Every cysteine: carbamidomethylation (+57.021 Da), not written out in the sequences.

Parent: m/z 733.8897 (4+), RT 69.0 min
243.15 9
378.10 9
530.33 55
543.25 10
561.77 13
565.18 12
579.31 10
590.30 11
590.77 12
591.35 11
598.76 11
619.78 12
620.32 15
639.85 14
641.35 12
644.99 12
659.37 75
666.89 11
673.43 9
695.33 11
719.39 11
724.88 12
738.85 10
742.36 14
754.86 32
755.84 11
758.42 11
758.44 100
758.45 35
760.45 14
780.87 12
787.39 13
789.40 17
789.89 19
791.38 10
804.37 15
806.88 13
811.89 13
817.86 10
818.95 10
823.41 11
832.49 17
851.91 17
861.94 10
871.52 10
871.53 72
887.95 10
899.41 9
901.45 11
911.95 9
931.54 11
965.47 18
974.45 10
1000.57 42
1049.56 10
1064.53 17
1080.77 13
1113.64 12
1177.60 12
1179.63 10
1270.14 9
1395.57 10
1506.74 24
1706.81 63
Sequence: IVVFMNKVDMVDDAELLELVELELR
Chance of being right: 0.99
PTMs: none
Formula: C131H218N30O41S2
Monoisotopic mass: 2931.5337 Da
Backbone bonds with an ion: 12 of 24
Protein match: Elongation factor Tu (tuf, A0A3M7TJ53)
Location: 131-155
Protein's organism: Chryseobacterium nematophagum
Order not fixed by the main ion series: I1-K7, D9-M10, V11-D13, L22-R25
What each peak is:
| m/z | ion |
|---|---|
| 243.15 | int(NK) |
| 530.33 | y4 |
| 641.35 | y5-H2O |
| 659.37 | y5 |
| 758.44 | y6 |
| 780.87 | b14-NH3^2 |
| 789.40 | b14^2 |
| 832.49 | b7 |
| 871.53 | y7 |
| 901.45 | b16-H2O^2 |
| 931.54 | b8 |
| 1000.57 | y8 |
| 1113.64 | y9 |
| 1177.60 | b10 |
| 1506.74 | b13 |
| 1706.81 | b15 |

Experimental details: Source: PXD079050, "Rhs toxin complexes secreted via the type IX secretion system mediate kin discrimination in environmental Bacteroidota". The sample originates from Chryseobacterium nematophagum. Experimental condition: material: culture supernatant (secreted proteins); time: overnight culture; extract: TCA precipitation. Cleaved with trypsin. Spectra from timsTOF HT.